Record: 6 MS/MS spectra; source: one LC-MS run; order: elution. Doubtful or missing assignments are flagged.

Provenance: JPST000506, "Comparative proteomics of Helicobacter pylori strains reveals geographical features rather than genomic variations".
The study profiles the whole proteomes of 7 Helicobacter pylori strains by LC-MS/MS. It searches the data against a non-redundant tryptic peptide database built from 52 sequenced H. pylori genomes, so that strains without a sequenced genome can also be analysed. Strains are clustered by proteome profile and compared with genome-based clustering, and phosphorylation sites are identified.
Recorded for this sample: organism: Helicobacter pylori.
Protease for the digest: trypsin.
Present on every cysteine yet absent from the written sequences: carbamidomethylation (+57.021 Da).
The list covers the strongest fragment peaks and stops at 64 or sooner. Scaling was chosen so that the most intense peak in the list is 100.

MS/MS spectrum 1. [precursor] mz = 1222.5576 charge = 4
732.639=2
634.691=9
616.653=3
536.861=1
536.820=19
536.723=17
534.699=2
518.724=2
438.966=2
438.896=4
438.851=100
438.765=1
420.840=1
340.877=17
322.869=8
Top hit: no confident match
Measured neutral mass: 4886.201 Da

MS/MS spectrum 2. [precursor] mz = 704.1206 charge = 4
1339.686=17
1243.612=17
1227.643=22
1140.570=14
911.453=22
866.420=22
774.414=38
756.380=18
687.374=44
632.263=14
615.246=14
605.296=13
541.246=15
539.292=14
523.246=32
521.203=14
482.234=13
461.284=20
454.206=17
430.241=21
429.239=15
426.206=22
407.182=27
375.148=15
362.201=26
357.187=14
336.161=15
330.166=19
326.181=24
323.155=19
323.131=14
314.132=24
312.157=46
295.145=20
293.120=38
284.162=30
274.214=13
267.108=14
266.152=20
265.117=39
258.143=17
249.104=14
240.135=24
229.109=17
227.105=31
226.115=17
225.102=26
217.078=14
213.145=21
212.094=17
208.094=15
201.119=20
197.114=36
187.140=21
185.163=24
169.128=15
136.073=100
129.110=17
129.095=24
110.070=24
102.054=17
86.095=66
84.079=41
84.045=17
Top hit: YENNKPVSIDTIVISTQHSPEVSQK - 90%
Mods: none
Calculated mass: 2812.4243 Da
Taxon: Helicobacter pylori
Measured neutral mass: 2812.453 Da
Order taken from the database: Y1-E2, K5-I14, T16-Q17, P20-E21, S23-K25
Ions assigned:
Imm-E-18	84.045
Imm-K-17	84.079
Imm-L/I	86.095
Imm-E	102.054
Imm-H	110.070
Imm-Y	136.073
y2-17	258.143
a2	265.117
int(PVS-18)	266.152
int(PVS)	284.162
b2	293.120
int(IDT-18)	312.157
int(SPE)	314.132
int(IDT)	330.166
int(NNK)	357.187
y3	362.201
int(DTIV)	429.239
int(STQH)	454.206
y4	461.284
b4	521.203
y11-18^2+	605.296
b5-17	632.263
y6	687.374
y7-18	756.380
y7	774.414
y8	911.453
y10	1140.570
y11	1227.643
b11-18	1243.612

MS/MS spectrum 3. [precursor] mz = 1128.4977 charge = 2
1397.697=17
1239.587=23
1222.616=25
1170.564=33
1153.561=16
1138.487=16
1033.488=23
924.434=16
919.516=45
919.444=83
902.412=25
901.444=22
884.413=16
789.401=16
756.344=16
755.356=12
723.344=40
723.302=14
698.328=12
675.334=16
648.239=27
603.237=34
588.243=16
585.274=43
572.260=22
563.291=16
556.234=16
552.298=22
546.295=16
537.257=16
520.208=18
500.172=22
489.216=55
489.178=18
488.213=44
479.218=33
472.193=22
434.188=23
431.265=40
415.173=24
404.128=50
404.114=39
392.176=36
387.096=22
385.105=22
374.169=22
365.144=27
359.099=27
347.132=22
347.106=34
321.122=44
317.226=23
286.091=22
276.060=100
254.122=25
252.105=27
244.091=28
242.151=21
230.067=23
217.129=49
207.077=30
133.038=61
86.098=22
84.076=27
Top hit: CDAGIMISAS(ph)HNPFEDNGIK - 90%; CDAGIMIS(ph)ASHNPFEDNGIK - 5%
The fragments leave the site open.
Mods: phosphorylation on S10
Calculated mass: 2254.9388 Da
Taxon: Helicobacter pylori
Measured neutral mass: 2254.981 Da
Order taken from the database: C1-D2, I5-M6, I7-S10, P13-F14, G18-K20
Ions assigned (top candidate):
Imm-L/I	86.098
int(AGI)	242.151
int(DAG)	244.091
b2	276.060
y3	317.226
b3	347.106
int(PFE)	374.169
b4	404.128
y4	431.265
int(NPFE)	488.213
y5	546.295
b11-18^2+	603.237
b6	648.239
y6	675.334
y8-18	901.444
y8-17	902.412
y8	919.444
y9	1033.488
y10-17	1153.561
y10	1170.564
y11-98	1239.587

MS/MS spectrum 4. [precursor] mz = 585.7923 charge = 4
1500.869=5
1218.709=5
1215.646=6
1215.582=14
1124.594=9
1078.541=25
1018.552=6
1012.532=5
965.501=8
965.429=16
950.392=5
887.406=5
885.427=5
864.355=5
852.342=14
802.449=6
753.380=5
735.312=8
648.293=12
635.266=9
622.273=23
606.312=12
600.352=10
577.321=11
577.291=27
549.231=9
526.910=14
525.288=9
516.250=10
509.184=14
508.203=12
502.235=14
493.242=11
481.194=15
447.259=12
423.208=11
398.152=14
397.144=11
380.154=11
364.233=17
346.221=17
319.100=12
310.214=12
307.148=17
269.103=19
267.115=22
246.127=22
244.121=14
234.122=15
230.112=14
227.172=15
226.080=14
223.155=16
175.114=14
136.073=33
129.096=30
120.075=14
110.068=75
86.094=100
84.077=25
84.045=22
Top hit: IQEMHILM(ox)IHILCDCIER - 50%; IQEM(ox)HILMIHILCDCIER - 35%
The fragments leave the site open.
Taxon: Helicobacter pylori
Measured neutral mass: 2339.140 Da
Ions assigned (top candidate):
Imm-E-18	84.045
Imm-L/I	86.094
y1	175.114
int(EMH)	398.152
y15^4+	493.242
b4	502.235
y4	577.291
b5-17	622.273
y6	852.342
y7	965.429
b8	1012.532
y8	1078.541
y9	1215.582

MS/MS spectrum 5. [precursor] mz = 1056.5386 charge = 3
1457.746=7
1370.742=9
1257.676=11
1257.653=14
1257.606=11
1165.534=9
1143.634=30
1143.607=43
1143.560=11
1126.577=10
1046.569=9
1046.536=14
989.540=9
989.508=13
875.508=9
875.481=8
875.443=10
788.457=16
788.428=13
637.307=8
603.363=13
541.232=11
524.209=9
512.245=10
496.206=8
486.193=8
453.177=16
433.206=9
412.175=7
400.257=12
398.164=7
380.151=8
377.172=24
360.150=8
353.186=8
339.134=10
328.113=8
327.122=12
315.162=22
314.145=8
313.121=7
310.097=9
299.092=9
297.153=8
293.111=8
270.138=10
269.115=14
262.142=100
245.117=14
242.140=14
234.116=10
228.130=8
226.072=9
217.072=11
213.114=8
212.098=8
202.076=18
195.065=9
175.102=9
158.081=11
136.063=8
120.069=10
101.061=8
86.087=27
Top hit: SGIGINSYENFIQTDASINPGNSGGALIDSR - 90%
Mods: none
Calculated mass: 3166.5167 Da
Measured neutral mass: 3166.594 Da
Order taken from the database: S1-G4, I5-A16, G24-A26, S30-R31
Ions assigned:
int(GIG)	228.130
y2-17	245.117
y2	262.142
b4-18	297.153
b4	315.162
y3-17	360.150
y3	377.172
y5	603.363
y8	788.428
y9	875.443
y10	989.508
y11	1046.536
y12-17	1126.577
y12	1143.560
b11-17	1165.534
y13	1257.606
y14	1370.742
y15	1457.746

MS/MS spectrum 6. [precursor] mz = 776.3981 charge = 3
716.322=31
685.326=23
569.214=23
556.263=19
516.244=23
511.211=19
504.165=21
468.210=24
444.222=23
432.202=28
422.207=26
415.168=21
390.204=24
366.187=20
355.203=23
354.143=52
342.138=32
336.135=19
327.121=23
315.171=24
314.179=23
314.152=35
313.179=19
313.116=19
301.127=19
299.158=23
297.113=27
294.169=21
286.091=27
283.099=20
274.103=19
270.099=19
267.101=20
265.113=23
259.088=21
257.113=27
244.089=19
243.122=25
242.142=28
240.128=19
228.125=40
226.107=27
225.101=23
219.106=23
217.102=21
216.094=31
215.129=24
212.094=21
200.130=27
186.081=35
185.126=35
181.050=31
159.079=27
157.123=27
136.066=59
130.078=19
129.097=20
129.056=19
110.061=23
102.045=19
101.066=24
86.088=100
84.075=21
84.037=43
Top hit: unassigned
Measured neutral mass: 2326.172 Da